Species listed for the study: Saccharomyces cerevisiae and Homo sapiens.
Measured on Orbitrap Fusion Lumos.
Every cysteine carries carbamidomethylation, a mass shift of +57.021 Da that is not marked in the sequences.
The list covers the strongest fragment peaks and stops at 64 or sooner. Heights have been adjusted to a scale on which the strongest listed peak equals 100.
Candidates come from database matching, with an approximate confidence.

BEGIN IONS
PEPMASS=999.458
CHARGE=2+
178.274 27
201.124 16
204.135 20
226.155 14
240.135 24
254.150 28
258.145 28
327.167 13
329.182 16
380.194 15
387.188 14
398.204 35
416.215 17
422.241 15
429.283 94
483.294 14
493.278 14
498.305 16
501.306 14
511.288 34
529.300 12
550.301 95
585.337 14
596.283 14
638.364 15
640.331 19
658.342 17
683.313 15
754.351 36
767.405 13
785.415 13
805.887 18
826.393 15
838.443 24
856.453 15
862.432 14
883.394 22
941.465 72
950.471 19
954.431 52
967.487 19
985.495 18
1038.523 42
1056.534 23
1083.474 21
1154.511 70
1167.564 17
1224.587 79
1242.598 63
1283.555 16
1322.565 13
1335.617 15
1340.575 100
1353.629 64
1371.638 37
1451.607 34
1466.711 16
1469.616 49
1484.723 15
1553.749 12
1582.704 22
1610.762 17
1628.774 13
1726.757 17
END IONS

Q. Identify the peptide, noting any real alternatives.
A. ASLGSLEGEAEAEASS[Phospho]PKGK
Confidence: 99%

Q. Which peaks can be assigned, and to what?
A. 201.124 = int SL | 204.135 = y2 | 226.155 = int PK | 240.135 = int SLG-H2O | 254.150 = b3-H2O | 258.145 = int SLG | 329.182 = b4 | 387.188 = int GSLE | 398.204 = b5-H2O | 416.215 = b5 | 429.283 = y4 | 498.305 = y5-H3PO4 | 501.306 = a6 | 511.288 = b6-H2O | 529.300 = b6 | 585.337 = y6-H3PO4 | 596.283 = y5 | 640.331 = b7-H2O | 658.342 = b7 | 683.313 = y6 | 754.351 = y7 | 785.415 = y8-H3PO4 | 826.393 = b9-H2O | 856.453 = y9-H3PO4 | 883.394 = y8 | 950.471 = precursor-H3PO4++ | 954.431 = y9 | 985.495 = y10-H3PO4 | 1056.534 = y11-H3PO4 | 1083.474 = y10 | 1154.511 = y11 | 1242.598 = y13-H3PO4 | 1283.555 = y12 | 1322.565 = y13-H2O | 1340.575 = y13 | 1371.638 = y14-H3PO4 | 1451.607 = y14-H2O | 1469.616 = y14 | 1484.723 = y15-H3PO4 | 1582.704 = y15 | 1628.774 = y17-H3PO4 | 1726.757 = y17

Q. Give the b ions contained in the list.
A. b4, b5, b6 and b7.

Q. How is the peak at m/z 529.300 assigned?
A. m/z 529.300: b6, the first 6 residues (ASLGSL), charge 1+.

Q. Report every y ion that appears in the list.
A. y2, y4, y5, y6, y7, y8, y9, y10, y11, y12, y13, y14, y15 and y17.